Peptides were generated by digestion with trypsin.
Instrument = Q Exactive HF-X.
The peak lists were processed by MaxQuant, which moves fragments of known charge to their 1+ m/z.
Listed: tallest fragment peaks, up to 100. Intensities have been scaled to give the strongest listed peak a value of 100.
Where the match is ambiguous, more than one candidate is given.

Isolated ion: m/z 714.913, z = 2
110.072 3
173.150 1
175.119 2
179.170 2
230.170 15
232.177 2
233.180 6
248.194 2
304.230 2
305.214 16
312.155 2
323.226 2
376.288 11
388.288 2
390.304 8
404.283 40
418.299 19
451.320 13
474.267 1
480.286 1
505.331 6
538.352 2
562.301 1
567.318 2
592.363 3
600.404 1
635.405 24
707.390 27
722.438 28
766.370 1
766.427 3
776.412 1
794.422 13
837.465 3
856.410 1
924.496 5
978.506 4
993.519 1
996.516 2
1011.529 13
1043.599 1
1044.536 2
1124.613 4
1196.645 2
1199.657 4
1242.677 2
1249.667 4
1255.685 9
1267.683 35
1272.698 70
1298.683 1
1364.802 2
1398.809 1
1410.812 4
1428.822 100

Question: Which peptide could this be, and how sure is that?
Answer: (tmtpro)-LSSDSPSK(tmtpro) [99%]

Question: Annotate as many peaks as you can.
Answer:
1428.822,precursor
722.438,y4
707.390,b4
635.405,y3
418.299,b1
305.214,whole tag
794.422,b5
1011.529,y7
451.320,y1
390.304,a1
505.331,b2
924.496,y6
978.506,b7
766.427,a5
837.465,y5
592.363,b3
538.352,y2
776.412,b5-H2O
993.519,y7-H2O

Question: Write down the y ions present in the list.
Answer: y1, y2, y3, y4, y5, y6 and y7.

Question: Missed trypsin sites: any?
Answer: It has none.

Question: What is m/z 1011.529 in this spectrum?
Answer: The peak at m/z 1011.529 is the ion y7, which here means the last 7 residues (SSDSPSK), charge 1+.